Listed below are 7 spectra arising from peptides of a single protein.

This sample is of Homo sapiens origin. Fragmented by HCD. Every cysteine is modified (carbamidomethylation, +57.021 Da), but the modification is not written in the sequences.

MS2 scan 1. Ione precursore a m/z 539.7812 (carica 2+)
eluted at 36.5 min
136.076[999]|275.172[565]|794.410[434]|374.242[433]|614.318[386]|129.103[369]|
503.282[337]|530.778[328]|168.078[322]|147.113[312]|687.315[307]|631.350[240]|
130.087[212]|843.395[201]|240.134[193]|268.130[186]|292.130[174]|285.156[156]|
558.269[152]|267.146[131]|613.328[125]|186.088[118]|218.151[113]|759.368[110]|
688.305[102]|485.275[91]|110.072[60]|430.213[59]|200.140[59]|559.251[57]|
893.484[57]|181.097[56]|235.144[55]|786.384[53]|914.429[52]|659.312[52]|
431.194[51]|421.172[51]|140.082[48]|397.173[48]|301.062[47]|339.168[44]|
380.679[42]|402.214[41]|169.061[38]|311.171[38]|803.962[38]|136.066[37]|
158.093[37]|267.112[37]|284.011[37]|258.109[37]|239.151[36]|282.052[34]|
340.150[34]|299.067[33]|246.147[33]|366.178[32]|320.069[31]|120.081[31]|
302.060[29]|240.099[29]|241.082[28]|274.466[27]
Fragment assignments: y1 +K at 147.113, y2 +A at 218.151, y3 +G at 275.172, y4 +V at 374.242, y5 +E at 503.282, y6 +Q at 631.350, y7 +Y at 794.410, y8 +V at 893.484, b2 +QG at 186.088, b3 +V at 285.156, y1-H2O at 129.103, y1-NH3 at 130.087, y2-H2O at 200.140, y5-H2O at 485.275, y6-H2O at 613.328, y6-NH3 at 614.318, b2-H2O at 168.078, b2-NH3 at 169.061, b3-H2O at 267.146, b3-NH3 at 268.130, b4-H2O at 430.213, b4-NH3 at 431.194, b5-H2O at 558.269, b5-NH3 at 559.251, b6-H2O at 687.315, b7-H2O at 786.384, b8-H2O at 843.395, a2 at 158.093, precursor-H2O++ at 530.778, internal QE-H2O at 240.099, internal QE at 258.109, internal YQ at 292.130, internal YQE at 421.172, imm Y at 136.076
Likeliest peptide: QGVYQEVGAK
Assignment confidence: firm, 99%
Alternative assignments: none in contention

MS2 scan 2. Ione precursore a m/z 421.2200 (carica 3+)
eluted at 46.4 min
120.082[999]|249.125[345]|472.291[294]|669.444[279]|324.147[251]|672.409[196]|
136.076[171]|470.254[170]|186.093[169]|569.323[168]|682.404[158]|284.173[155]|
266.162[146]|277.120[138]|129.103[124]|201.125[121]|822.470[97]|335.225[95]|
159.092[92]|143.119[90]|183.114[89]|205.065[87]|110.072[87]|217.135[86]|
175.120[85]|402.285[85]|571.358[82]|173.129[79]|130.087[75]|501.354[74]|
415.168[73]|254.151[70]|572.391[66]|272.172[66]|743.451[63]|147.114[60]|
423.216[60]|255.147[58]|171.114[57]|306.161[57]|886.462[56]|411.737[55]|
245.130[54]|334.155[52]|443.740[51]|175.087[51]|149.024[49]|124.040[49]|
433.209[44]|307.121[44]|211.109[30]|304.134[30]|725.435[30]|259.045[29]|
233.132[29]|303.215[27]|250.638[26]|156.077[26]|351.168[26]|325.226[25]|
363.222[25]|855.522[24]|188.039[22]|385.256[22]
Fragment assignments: y1 +K at 147.114, y2 +H at 284.173, y3 +W at 470.254, y4 +V at 569.323, y5 +L at 682.404, y7 +GM(ox) at 886.462, y7++ at 443.740, b2 +FE at 277.120, b4 +VG at 433.209, y1-H2O at 129.103, y1-NH3 at 130.087, y2-H2O at 266.162, y7-CH4SO at 822.470, y7-CH4SO++ at 411.737, a2 at 249.125, internal VGM(ox) at 304.134, internal VWH at 423.216, imm H at 110.072, imm F at 120.082, imm W at 159.092
Likeliest peptide: FEVGM(ox)LVWHK
Assignment confidence: firm, 99%
Alternative assignments: none in contention

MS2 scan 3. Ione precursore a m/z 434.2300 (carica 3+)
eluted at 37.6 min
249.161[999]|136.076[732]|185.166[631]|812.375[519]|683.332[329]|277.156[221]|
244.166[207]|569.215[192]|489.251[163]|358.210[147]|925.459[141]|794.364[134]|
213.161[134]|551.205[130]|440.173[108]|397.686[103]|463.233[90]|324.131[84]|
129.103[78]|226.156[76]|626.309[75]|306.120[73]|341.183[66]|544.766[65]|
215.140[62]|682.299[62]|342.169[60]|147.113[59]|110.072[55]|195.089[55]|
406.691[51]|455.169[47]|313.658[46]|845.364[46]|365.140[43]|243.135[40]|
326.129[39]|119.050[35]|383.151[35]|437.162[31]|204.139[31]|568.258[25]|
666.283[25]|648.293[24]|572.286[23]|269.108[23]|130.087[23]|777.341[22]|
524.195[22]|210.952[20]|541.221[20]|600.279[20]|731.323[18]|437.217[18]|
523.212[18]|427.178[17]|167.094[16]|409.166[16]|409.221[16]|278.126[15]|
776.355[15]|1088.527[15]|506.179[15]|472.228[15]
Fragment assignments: y1 +K at 147.113, y2 +P at 244.166, y3 +N at 358.210, y4 +M at 489.251, y5 +H at 626.309, y5++ at 313.658, y6 +G at 683.332, y6++ at 342.169, y7 +E at 812.375, y7++ at 406.691, y8 +I at 925.459, y8++ at 463.233, y9 +Y at 1088.527, y9++ at 544.766, b2 +VL at 213.161, y1-H2O at 129.103, y1-NH3 at 130.087, y2-H2O at 226.156, y3-NH3 at 341.183, y4-NH3 at 472.228, y7-H2O at 794.364, y7-H2O++ at 397.686, a2 at 185.166, internal GH-CO at 167.094, internal GH at 195.089, internal IE-CO at 215.140, internal IE at 243.135, internal LY-CO at 249.161, internal HM at 269.108, internal LY at 277.156, internal EGH-H2O at 306.120, internal EGH at 324.131, internal GHM at 326.129, internal HMN at 383.151, internal IEGH at 437.217, internal GHMN at 440.173, internal EGHM at 455.169, imm H at 110.072, imm Y at 136.076
Likeliest peptide: VLYIEGHMNPK
Assignment confidence: firm, 99%
Alternative assignments: none in contention

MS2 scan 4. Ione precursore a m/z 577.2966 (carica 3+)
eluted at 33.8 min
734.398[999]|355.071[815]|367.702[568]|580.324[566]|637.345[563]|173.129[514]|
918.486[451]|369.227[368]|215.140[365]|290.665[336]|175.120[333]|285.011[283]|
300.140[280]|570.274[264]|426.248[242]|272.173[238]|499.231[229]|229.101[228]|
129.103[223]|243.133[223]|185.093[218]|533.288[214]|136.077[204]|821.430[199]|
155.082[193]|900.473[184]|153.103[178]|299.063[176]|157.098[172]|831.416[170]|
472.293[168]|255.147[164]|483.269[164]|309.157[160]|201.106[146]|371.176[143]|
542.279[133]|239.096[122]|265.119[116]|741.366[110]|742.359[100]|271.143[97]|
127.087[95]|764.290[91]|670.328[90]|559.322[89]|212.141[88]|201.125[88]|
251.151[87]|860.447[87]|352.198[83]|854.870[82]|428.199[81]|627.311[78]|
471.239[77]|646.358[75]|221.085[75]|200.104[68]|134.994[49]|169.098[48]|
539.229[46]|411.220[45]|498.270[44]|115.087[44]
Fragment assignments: y1 +R at 175.120, y2 +P at 272.173, y4 +PG at 426.248, y5 +G at 483.269, y6 +P at 580.324, y6++ at 290.665, y7 +G at 637.345, y8 +P at 734.398, y8++ at 367.702, y9 +S at 821.430, y9++ at 411.220, y10 +P at 918.486, b2 +LE at 243.133, b7 at 670.328, b8 +A at 741.366, y2-NH3 at 255.147, y10-H2O at 900.473, a2 at 215.140, internal PG-CO at 127.087, internal PG at 155.082, internal PS-CO at 157.098, internal AP at 169.098, internal PS at 185.093, internal AAG at 200.104, internal PM-CO at 201.106, internal PM at 229.101, internal AAGA at 271.143, internal PMA at 300.140, internal PGPG at 309.157, internal PMAA at 371.176, internal PMAAG at 428.199
Likeliest peptide: LEPMAAGAAPSPGPGPGPR
Assignment confidence: firm, 98%
Alternative assignments: none in contention

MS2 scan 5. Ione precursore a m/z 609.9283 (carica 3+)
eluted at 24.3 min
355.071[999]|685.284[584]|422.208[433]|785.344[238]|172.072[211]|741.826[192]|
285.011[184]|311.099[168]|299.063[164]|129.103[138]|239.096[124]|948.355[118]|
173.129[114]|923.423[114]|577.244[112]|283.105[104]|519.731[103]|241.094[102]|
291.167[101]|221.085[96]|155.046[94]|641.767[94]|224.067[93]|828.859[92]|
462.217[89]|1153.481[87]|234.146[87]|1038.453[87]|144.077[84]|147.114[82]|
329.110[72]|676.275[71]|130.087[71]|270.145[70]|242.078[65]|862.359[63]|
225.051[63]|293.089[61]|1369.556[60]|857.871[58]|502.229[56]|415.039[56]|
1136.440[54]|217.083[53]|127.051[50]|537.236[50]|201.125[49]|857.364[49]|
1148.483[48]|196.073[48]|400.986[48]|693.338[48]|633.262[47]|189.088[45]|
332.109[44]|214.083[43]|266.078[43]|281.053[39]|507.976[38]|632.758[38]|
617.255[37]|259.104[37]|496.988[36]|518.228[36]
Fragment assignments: y1 +K at 147.114, y2 +S at 234.146, y3 +G at 291.167, y4 +M at 422.208, y5 +D at 537.236, y6 +R at 693.338, y8 +TE at 923.423, y8++ at 462.217, y9 +D at 1038.453, y9++ at 519.731, y10 +D at 1153.481, y10++ at 577.244, y11++ +E at 641.767, y12 +S at 1369.556, y12++ at 685.284, y13++ +L at 741.826, y14++ +S at 785.344, y15++ +S at 828.859, y16++ +G at 857.364, b2 +NG at 172.072, b3 +S at 259.104, y1-H2O at 129.103, y1-NH3 at 130.087, y11-H2O++ at 632.758, y12-H2O++ at 676.275, b2-NH3 at 155.046, b3-H2O at 241.094, b3-NH3 at 242.078, b4-NH3 at 329.110, a2 at 144.077, internal SL-CO at 173.129, internal SE-CO at 189.088, internal SL at 201.125, internal SE at 217.083, internal SED at 332.109, internal DTER at 502.229, y11-H2O++ isotope at 633.262, y16++ isotope at 857.871
Likeliest peptide: NGSSLSEDDTERDMGSK
Assignment confidence: firm, 99%
Alternative assignments: none in contention

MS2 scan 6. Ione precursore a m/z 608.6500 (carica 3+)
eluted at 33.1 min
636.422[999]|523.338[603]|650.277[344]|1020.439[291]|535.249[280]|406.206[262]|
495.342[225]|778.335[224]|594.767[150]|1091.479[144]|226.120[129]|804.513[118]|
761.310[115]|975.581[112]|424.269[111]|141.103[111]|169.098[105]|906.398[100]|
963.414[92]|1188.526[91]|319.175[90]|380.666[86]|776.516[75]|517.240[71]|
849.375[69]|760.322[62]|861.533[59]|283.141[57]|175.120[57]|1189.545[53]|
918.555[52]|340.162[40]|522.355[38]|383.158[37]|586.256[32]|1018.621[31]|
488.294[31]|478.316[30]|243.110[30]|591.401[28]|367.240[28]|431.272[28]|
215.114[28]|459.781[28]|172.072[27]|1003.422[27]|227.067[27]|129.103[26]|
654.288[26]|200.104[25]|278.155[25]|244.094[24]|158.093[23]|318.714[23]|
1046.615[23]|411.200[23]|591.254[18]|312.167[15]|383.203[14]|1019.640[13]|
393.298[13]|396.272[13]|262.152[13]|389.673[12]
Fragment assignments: y1 +R at 175.120, y2 +S at 262.152, y3 +G at 319.175, y4 +S at 406.206, y5 +E at 535.249, y6 +D at 650.277, y7 +Q at 778.335, y7++ at 389.673, y8 +A at 849.375, y9 +G at 906.398, y10 +G at 963.414, y11 +G at 1020.439, y12 +A at 1091.479, y13 +P at 1188.526, y13++ at 594.767, b4 at 424.269, b5 +V at 523.338, b6 +L at 636.422, b6++ at 318.714, b7++ +P at 367.240, b8 +A at 804.513, b9 +G at 861.533, b9++ at 431.272, b10 +G at 918.555, b10++ at 459.781, b11 +G at 975.581, b11++ at 488.294, b12 +A at 1046.615, y1-NH3 at 158.093, y5-H2O at 517.240, y7-H2O at 760.322, y7-NH3 at 761.310, y7-H2O++ at 380.666, y11-NH3 at 1003.422, y13-NH3++ at 586.256, a4 at 396.272, a5 at 495.342, a8 at 776.516, a12 at 1018.621, internal PA-CO at 141.103, internal PA at 169.098, internal GGG at 172.072, internal AQ at 200.104, internal PAG at 226.120, internal AGGG at 243.110, internal QD at 244.094, internal PAGG at 283.141, internal PAGGG at 340.162, internal PAGGGA at 411.200
Likeliest peptide: RGPLVLPAGGGAQDESGSR
Assignment confidence: firm, 99%
Alternative assignments: none in contention

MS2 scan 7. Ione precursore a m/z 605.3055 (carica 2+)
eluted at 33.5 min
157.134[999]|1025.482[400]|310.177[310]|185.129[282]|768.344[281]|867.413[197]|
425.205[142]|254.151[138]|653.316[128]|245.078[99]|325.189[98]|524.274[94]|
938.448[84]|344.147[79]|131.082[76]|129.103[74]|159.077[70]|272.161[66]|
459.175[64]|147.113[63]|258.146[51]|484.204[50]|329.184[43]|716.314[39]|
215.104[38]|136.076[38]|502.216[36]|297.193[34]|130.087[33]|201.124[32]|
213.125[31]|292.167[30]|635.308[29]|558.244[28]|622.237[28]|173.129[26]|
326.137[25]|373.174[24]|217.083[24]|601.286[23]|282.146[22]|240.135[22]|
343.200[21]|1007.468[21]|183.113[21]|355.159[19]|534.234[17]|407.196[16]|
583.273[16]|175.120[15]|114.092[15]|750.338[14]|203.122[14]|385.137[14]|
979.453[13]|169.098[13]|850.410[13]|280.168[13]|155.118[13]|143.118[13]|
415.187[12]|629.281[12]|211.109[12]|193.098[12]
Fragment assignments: y1 +K at 147.113, y2 +Y at 310.177, y3 +D at 425.205, y4 +V at 524.274, y5 +E at 653.316, y6 +D at 768.344, y7 +V at 867.413, y8 +A at 938.448, y9 +S at 1025.482, b2 +AI at 185.129, b3 +S at 272.161, b4 +A at 343.200, y1-H2O at 129.103, y1-NH3 at 130.087, y2-H2O at 292.167, y3-H2O at 407.196, y5-H2O at 635.308, y6-H2O at 750.338, y9-H2O at 1007.468, b3-H2O at 254.151, b4-H2O at 325.189, a2 at 157.134, internal SA-CO at 131.082, internal SA at 159.077, internal IS-CO at 173.129, internal IS-H2O at 183.113, internal IS at 201.124, internal VD at 215.104, internal DE-CO at 217.083, internal SAV-H2O at 240.135, internal DE at 245.078, internal SAV at 258.146, internal VDE-H2O at 326.137, internal VDE at 344.147, internal SAVD at 373.174, internal AVDE at 415.187, internal DEVD at 459.175, imm Y at 136.076
Likeliest peptide: AISAVDEVDYK
Assignment confidence: firm, 99%
Alternative assignments: none in contention

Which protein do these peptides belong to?
PWWP domain-containing DNA repair factor 3A (PWWP3A, Q2TAK8).

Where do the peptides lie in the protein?
RGPLVLPAGGGAQDESGSR (187-205), NGSSLSEDDTERDMGSK (230-246), LEPMAAGAAPSPGPGPGPR (316-334), FEVGMLVWHK (409-418), VLYIEGHMNPK (441-451), QGVYQEVGAK (633-642), AISAVDEVDYK (667-677).

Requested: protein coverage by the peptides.
That is 97 of 710 residues, so 14%.